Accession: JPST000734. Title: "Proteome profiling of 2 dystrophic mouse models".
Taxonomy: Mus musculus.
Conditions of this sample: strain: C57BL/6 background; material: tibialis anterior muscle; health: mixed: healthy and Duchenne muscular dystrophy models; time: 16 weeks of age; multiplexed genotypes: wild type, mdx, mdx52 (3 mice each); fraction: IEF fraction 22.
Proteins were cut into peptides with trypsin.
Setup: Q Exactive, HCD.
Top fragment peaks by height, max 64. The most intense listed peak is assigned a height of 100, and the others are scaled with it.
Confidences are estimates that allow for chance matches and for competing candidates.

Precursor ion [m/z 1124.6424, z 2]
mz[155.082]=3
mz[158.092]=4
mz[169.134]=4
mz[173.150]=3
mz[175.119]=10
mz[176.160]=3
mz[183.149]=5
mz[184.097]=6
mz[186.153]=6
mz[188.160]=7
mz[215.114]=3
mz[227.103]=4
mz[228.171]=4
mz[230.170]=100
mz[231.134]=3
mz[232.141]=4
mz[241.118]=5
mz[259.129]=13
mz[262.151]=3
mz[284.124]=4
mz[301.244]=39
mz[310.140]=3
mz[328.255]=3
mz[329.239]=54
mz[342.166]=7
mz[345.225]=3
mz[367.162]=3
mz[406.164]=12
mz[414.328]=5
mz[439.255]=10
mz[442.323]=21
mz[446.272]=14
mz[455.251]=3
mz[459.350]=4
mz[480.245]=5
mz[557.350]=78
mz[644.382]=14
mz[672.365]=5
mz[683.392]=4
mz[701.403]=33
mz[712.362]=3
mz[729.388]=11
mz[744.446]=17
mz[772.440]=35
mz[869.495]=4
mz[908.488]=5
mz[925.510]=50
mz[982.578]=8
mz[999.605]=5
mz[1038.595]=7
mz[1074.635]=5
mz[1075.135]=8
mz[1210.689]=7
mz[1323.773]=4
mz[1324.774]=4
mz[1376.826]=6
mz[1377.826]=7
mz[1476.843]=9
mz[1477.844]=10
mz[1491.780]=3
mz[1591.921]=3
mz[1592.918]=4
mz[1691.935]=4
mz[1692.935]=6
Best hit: [+229.1629]-VLDSGAPIK[+100.0160]IPVGPETLGR [0.90]
Modifications: a TMT 6/10/11-plex tag on the N-terminus and succinylation on K9
Explained intensity: 82%
Cleavages seen: 16 of 18
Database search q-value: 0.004
Taxon: Mus musculus
Observed mass: 2247.270 Da
Fragment annotation: 230.17 cleaved tag; 557.35 b3; 329.24 b1; 925.51 y9; 301.24 a1; 772.44 b6; 701.40 b5; 442.32 b2; 744.45 a6; 644.38 b4; 446.27 y4; 729.39 y7; 1477.84 y13 iso1; 439.26 int. PIK[+100.0160]; 175.12 y1; 1476.84 y13; 982.58 b8; 1038.60 y10; 1210.69 b9; 1692.94 y16 iso1; 480.25 int. PVGPE; 908.49 y9-17; 672.37 y6; 414.33 a2; 158.09 y1-17; 869.50 b7; 284.12 int. GPE; 1691.94 y16; 1324.77 b10 iso1; 1323.77 b10; 232.14 y2; 227.10 int. PE; 683.39 b5-18; 345.23 y3; 712.36 y7-17; 215.11 y2-17; 155.08 int. GP